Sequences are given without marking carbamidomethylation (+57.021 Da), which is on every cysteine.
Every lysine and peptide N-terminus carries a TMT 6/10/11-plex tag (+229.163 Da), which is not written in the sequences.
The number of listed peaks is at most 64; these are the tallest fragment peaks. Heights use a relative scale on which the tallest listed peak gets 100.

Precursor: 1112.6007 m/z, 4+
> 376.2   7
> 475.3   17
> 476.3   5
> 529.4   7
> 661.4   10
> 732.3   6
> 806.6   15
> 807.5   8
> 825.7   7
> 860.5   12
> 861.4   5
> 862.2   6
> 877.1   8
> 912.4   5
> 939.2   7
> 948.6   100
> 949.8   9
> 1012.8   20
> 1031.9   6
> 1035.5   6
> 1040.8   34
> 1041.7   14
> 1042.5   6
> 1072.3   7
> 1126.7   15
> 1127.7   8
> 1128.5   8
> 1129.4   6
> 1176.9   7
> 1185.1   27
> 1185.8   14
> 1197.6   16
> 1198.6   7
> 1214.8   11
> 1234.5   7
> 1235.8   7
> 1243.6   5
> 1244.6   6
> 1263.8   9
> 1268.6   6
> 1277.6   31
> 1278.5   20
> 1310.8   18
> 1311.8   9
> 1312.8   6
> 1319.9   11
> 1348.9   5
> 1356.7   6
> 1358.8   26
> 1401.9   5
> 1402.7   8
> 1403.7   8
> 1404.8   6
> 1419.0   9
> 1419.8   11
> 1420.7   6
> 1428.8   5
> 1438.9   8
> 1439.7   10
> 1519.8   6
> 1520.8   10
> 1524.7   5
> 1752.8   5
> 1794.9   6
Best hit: GAGNPQASTLALQSNITQCLLGQPWPLNEAQVQASVVK
Estimated confidence: probable
PTMs: only the fixed ones
Molecular formula: C189[13C]8H322N52[15N]2O60S
Monoisotopic mass: 4446.3735 Da
Matched intensity: 40%
Cleavages seen: 17 of 37
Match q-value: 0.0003
From protein: Treacle protein (TCOF1, Q13428)
Precursor neutral mass: 4446.374 Da
Assigned peaks:
376.2 y1
475.3 y2
476.3 y2 isotope
529.4 b4
661.4 y4
732.3 y5
806.6 y13^2
825.7 b7
860.5 y6
861.4 y6 isotope
912.4 b8
1040.8 y17^2
1126.7 b10
1127.7 b10 isotope
1185.1 b21^2
1197.6 b11
1198.6 b11 isotope
1277.6 b23^2
1310.8 b12
1311.8 b12 isotope
1401.9 y11
1419.0 b25^2
1438.9 b13
1752.8 b16

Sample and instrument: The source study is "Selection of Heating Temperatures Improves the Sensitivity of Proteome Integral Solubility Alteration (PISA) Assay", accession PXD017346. Sampled organism(s): Homo sapiens. The study evaluates how the choice of heating temperatures affects the sensitivity of the proteome integral solubility alteration (PISA) thermal shift assay. Human cell line lysate was treated with a ligand (here 10 mM NAD) or control, heated at selected temperatures (52 and 54 °C), and the soluble fractions were compared by TMT-based quantitative proteomics. Sample conditions: material: cell line lysate. Proteolysis: trypsin. MS/MS on Orbitrap Fusion, fragmentation by CID. Fragments were measured at unit resolution, so match them within 0.5 m/z.